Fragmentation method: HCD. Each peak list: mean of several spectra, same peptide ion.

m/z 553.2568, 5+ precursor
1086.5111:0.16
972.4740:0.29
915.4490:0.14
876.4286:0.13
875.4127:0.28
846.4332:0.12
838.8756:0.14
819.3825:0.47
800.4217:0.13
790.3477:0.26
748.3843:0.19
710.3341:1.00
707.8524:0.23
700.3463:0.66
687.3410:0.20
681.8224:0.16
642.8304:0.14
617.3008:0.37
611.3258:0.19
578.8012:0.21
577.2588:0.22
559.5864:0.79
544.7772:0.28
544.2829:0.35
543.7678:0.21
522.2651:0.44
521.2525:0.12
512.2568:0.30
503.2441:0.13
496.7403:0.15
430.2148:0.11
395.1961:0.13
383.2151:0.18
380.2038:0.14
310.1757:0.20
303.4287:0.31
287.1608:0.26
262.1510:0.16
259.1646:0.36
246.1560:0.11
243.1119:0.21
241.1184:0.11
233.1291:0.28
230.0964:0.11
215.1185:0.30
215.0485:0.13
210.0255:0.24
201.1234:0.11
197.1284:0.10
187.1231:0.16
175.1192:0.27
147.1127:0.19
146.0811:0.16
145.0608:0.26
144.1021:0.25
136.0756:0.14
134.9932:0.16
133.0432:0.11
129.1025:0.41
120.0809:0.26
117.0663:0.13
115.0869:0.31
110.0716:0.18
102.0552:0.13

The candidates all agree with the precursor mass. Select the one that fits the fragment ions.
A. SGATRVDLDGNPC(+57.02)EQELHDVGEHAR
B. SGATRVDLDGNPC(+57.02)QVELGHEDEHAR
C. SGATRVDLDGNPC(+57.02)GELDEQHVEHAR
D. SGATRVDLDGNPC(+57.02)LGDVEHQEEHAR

SGATRVDLDGNPC(+57.02)GELDEQHVEHAR (C).

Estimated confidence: 99%
Annotation: 175.1192 = y1; 246.1560 = y2; 383.2151 = y3; 512.2568 = y4; 611.3258 = y5; 748.3843 = y6; 503.2441 = y8²⁺; 617.3008 = y10²⁺; 681.8224 = y11²⁺; 710.3341 = y12²⁺; 790.3477 = y13²⁺; 838.8756 = y14²⁺; 559.5864 = y14³⁺; 145.0608 = b2; 687.3410 = b7; 800.4217 = b8; 915.4490 = b9; 972.4740 = b10; 1086.5111 = b11; 430.2148 = y7-NH3²⁺; 117.0663 = a2; 102.0552 = Imm-E; 110.0716 = Imm-H; 133.0432 = Imm-C(cam)